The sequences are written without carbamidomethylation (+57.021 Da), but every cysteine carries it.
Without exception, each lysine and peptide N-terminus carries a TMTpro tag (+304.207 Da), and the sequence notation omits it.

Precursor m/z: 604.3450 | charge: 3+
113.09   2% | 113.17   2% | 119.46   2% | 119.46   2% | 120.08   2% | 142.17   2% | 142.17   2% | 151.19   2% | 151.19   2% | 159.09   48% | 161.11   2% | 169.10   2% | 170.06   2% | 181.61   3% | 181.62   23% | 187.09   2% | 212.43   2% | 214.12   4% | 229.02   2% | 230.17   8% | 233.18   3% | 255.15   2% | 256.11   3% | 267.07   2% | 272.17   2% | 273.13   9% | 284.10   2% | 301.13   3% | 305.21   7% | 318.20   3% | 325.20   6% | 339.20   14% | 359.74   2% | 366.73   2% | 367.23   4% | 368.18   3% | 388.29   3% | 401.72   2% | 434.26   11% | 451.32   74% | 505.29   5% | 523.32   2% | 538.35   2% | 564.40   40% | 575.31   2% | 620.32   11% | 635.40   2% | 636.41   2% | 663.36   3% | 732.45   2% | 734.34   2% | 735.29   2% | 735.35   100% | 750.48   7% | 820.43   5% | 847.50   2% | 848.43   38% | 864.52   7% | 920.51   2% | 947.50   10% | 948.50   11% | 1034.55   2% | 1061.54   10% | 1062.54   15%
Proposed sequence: EADDIVNWLK, probability 99%
Mods: only the fixed ones
Formula: C70[13C]14H133N15[15N]4O24
Monoisotopic mass: 1810.0122 Da
Error: +0.5 ppm
From protein: Protein disulfide-isomerase (P4HB, P07237)
Organism: Homo sapiens
Precursor neutral mass: 1810.013 Da
Stretches of unproven order: none
Explained peaks:
113.09   2% = none | 113.17   2% = none | 119.46   2% = none | 119.46   2% = none | 120.08   2% = none | 142.17   2% = none | 142.17   2% = none | 151.19   2% = none | 151.19   2% = none | 159.09   48% = Imm-W | 161.11   2% = none | 169.10   2% = none | 170.06   2% = none | 181.61   3% = none | 181.62   23% = none | 187.09   2% = none | 212.43   2% = none | 214.12   4% = internal VN | 229.02   2% = none | 230.17   8% = none | 233.18   3% = none | 255.15   2% = none | 256.11   3% = none | 267.07   2% = none | 272.17   2% = none | 273.13   9% = internal NW-CO | 284.10   2% = none | 301.13   3% = internal NW | 305.21   7% = whole tag | 318.20   3% = none | 325.20   6% = none | 339.20   14% = none | 359.74   2% = none | 366.73   2% = none | 367.23   4% = y3-NH3^2+ | 368.18   3% = none | 388.29   3% = none | 401.72   2% = none | 434.26   11% = b1 | 451.32   74% = y1 | 505.29   5% = b2 | 523.32   2% = none | 538.35   2% = none | 564.40   40% = y2 | 575.31   2% = none | 620.32   11% = b3 | 635.40   2% = none | 636.41   2% = none | 663.36   3% = none | 732.45   2% = none | 734.34   2% = none | 735.29   2% = none | 735.35   100% = b4 | 750.48   7% = y3 | 820.43   5% = a5 | 847.50   2% = y4-NH3 | 848.43   38% = b5 | 864.52   7% = y4 | 920.51   2% = none | 947.50   10% = b6 | 948.50   11% = b6 isotope | 1034.55   2% = none | 1061.54   10% = b7 | 1062.54   15% = none

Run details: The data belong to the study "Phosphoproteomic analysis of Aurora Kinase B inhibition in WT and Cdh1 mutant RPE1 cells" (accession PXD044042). The biological material was derived from Homo sapiens. Protein cleavage by trypsin. How were the spectra acquired? On Orbitrap Eclipse, using HCD.